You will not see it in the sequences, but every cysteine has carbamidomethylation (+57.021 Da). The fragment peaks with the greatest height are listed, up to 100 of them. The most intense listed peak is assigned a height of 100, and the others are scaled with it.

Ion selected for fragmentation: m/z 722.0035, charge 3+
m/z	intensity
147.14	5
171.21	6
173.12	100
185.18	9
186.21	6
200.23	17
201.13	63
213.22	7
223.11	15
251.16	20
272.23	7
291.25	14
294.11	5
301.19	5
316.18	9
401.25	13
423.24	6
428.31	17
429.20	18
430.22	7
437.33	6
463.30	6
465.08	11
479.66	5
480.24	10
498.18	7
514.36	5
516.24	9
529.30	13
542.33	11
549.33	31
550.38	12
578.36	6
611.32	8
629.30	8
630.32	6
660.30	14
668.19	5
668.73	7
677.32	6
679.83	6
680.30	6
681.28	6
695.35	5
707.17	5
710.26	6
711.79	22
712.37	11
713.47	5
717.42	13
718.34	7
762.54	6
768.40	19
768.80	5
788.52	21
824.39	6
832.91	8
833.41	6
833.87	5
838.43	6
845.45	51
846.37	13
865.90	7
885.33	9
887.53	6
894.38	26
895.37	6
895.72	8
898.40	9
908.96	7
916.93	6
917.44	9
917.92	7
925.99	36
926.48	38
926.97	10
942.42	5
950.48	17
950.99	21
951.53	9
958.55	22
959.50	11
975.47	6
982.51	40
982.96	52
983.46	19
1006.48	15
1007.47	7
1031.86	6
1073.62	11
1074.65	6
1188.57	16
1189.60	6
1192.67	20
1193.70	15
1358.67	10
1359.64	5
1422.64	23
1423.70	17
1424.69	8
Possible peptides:
- TVLGEEISM[+15.9949]DDLGGAMTHGSK, firm
Mods: oxidation on M9 | Formula: C88H146N24O35S2 | Monoisotopic mass: 2162.9824 Da | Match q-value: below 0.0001 | Protein match: Carboxyl transferase (Nmar_0272, A9A340) | Species: Nitrosopumilus maritimus | Order not shown by the fragments: T1-V2, G4-E5, S8-M9, A15-M16, G19-S20
Ions assigned:
y1: 147.14
y3: 291.25
y4: 428.31
y5: 529.30
y8: 788.52
y9: 845.45
y9^2: 423.24
y10: 958.55
y11: 1073.62
y12: 1188.57
y14: 1422.64
y14^2: 711.79
y15^2: 768.40
y16^2: 832.91
y18^2: 925.99
y19^2: 982.51
b2: 201.13
b6: 629.30
b14^2: 717.42
b6-H2O: 611.32
b13-H2O: 1358.67
b13-H2O^2: 679.83
a2: 173.12
y6 or b12^2: 660.30
y9 M+1: 846.37
y10 M+1: 959.50
y11 M+1: 1074.65
y12 M+1: 1189.60
b13-H2O M+1: 1359.64
y14 M+1: 1423.70

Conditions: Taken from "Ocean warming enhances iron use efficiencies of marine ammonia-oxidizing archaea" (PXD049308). Sample species: Nitrosopumilus maritimus SCM1. Recorded for this sample: strain: SCM1; material: whole cells; medium: trace metal clean medium with 1 mM ammonia. The proteins underwent trypsin digestion. Measurements were performed with Orbitrap Fusion as the instrument. Fragment masses are of low resolution, good to about 0.5 m/z.